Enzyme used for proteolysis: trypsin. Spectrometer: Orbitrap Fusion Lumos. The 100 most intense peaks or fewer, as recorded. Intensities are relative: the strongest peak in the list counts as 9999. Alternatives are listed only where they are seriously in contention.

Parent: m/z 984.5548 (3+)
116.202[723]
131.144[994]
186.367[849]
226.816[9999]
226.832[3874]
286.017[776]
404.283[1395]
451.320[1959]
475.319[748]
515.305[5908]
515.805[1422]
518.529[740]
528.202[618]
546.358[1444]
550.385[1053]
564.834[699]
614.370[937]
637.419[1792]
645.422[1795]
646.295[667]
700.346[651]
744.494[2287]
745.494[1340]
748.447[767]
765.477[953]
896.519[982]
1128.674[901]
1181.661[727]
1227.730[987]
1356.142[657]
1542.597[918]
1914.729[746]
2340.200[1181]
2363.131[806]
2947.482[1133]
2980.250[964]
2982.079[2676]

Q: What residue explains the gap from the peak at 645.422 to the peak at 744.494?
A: The gap equals 99.072 and corresponds to valine (V), which has a residue mass of 99.068.

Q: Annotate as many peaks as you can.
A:
- 131.14: reporter ion
- 404.28: b1
- 451.32: y1
- 475.32: b2
- 546.36: b3
- 550.39: y2
- 637.42: y3
- 645.42: b4
- 744.49: b5
- 745.49: b5 iso1
- 748.45: y4-NH3
- 765.48: y4
- 896.52: y5
- 1128.67: b9
- 1181.66: y8
- 1227.73: b10

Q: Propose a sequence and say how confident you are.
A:
#1 (+304.21)-VAAVVNNGVVLESDVDGLMQSVK(+304.21), 0.99

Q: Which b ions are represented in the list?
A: b1, b2, b3, b4, b5, b9 and b10.

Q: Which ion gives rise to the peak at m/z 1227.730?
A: mz=1227.730; ion=b10; description=the first 10 residues (VAAVVNNGVV), charge 1+

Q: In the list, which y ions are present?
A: y1, y2, y3, y4, y5 and y8.